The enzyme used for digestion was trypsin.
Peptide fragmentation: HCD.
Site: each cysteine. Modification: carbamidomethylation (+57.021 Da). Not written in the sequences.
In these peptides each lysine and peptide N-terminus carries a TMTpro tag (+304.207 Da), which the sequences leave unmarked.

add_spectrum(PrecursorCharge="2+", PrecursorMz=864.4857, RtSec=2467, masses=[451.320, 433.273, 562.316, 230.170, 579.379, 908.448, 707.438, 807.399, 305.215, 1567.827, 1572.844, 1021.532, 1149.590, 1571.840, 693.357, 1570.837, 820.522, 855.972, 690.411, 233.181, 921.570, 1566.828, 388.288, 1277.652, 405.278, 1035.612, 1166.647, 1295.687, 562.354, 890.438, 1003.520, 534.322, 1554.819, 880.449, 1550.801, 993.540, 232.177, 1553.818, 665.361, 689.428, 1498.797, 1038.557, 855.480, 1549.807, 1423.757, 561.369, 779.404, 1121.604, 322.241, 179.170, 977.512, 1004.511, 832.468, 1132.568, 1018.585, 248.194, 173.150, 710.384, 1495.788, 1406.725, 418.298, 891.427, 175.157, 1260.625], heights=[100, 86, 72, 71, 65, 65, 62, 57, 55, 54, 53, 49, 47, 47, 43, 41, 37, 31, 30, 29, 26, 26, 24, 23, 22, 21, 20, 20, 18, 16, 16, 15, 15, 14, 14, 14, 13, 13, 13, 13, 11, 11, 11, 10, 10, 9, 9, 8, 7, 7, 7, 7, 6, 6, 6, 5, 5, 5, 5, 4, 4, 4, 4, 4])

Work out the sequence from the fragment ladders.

Precursor m/z 864.4857 at 2+ works out to 1726.957 Da neutral mass.

y series, reading in from the C-terminus, initial value water plus a proton (19.018):
y1 451.320: +432.302 = K(+304.21)
y2 579.379: +128.059 = Q
y3 707.438: +128.059 = Q
y4 820.522: +113.084 = L/I
y5 921.570: +101.048 = T
y6 1035.612: +114.042 = N
y7 1166.647: +131.035 = M
y8 1295.687: +129.040 = E
From the last y ion to the intact peptide (MH+): 432.28 = Q with the terminal +304.21

The b series goes from the N-terminus, and its starting value is a proton (1.007):
b1 433.273: +432.266 = Q with the terminal +304.21
b2 562.316: +129.043 = E
b3 693.357: +131.041 = M
b4 807.399: +114.042 = N
b5 908.448: +101.049 = T
b6 1021.532: +113.084 = L/I
b7 1149.590: +128.058 = Q
b8 1277.652: +128.062 = Q
Last b ion to MH+ minus water: 432.30 = K(+304.21)

Assigned peptide QEMNTLQQK, theoretical mass 1726.953 Da. The ladders do not distinguish L from I.

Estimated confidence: 99%
Matched peaks:
m/z 305.215: intact tag
m/z 405.278: a1
m/z 433.273: b1
m/z 451.320: y1
m/z 534.322: a2
m/z 561.369: y2-H2O
m/z 562.316: b2
m/z 562.354: y2-NH3
m/z 579.379: y2
m/z 665.361: a3
m/z 689.428: y3-H2O
m/z 690.411: y3-NH3
m/z 693.357: b3
m/z 707.438: y3
m/z 779.404: a4
m/z 807.399: b4
m/z 820.522: y4
m/z 855.480: precursor-H2O²⁺
m/z 855.972: precursor-NH3²⁺
m/z 880.449: a5
m/z 890.438: b5-H2O
m/z 891.427: b5-NH3
m/z 908.448: b5
m/z 921.570: y5
m/z 993.540: a6
m/z 1003.520: b6-H2O
m/z 1004.511: b6-NH3
m/z 1018.585: y6-NH3
m/z 1021.532: b6
m/z 1035.612: y6
m/z 1132.568: b7-NH3
m/z 1149.590: b7
m/z 1166.647: y7
m/z 1260.625: b8-NH3
m/z 1277.652: b8
m/z 1295.687: y8